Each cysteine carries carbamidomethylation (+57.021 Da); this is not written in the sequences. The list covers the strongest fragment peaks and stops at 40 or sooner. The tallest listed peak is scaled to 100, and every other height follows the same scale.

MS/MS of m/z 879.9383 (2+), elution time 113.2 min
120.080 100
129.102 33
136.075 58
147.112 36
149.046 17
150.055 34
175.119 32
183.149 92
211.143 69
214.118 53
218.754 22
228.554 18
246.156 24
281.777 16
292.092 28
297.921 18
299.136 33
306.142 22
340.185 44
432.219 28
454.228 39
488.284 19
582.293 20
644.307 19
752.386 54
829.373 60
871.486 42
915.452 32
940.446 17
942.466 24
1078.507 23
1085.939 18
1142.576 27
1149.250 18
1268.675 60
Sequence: VNPLEQYYGIQSGYK
ID confidence: 99%
PTMs: none | Formula: C81H119N19O25 | Error: -0.2 ppm | Intensity explained: 31% | Backbone bonds with an ion: 7 of 14 | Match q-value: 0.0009 | Species: Proteus mirabilis | Observed mass: 1757.862 Da | Residues the ladder does not order: V1-N2, P3-Q6, G9-I10, S12-Y14
Peaks accounted for:
120.080 100 ?
129.102 33 y1-H2O
136.075 58 immonium Y
147.112 36 y1
149.046 17 ?
150.055 34 ?
175.119 32 ?
183.149 92 ?
211.143 69 ?
214.118 53 b2
218.754 22 ?
228.554 18 ?
246.156 24 ?
281.777 16 ?
292.092 28 ?
297.921 18 ?
299.136 33 ?
306.142 22 ?
340.185 44 int PLE
432.219 28 ?
454.228 39 y4
488.284 19 ?
582.293 20 y5
644.307 19 ?
752.386 54 y7
829.373 60 ?
871.486 42 ?
915.452 32 y8
940.446 17 ?
942.466 24 ?
1078.507 23 y9
1085.939 18 ?
1142.576 27 ?
1149.250 18 ?
1268.675 60 ?

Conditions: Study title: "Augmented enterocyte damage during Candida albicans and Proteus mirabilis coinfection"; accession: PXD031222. Organisms in this study: Candida albicans and Proteus mirabilis HI4320. Protein cleavage by trypsin. The data come from Q Exactive HF.